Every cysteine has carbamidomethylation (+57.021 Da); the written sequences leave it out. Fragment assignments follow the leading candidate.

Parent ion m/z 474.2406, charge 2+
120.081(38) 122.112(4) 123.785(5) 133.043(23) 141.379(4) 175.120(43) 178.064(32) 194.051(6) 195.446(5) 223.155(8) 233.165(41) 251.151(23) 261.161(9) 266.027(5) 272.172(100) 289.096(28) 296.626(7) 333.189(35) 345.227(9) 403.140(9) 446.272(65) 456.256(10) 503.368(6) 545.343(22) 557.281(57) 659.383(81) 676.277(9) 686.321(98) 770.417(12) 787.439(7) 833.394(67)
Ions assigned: [(175.12, "y1"), (333.19, "y3"), (446.27, "y4"), (545.34, "y5"), (659.38, "y6"), (787.44, "y7"), (289.10, "b2"), (403.14, "b3"), (686.32, "b6"), (770.42, "y7-NH3"), (133.04, "a1")]
Match: CQNVIASR (99%)
Formula: C37H66N14O13S; Theoretical neutral mass: 946.4654 Da; Precursor error: +1.3 ppm; Observed mass: 946.467 Da; Residues whose order the peaks leave open: none

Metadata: Organisms in this study: Spodoptera frugiperda and Trichoplusia ni. Sample conditions: strain: High Five; material: cells; extract: tryptic peptides, high pH reversed-phase prefractionated; method: MaxQuant Andromeda peak list, HCD FTMS. The digestion used trypsin. Peaks come from MaxQuant's processed lists, in which most multiply charged fragments are given as 1+.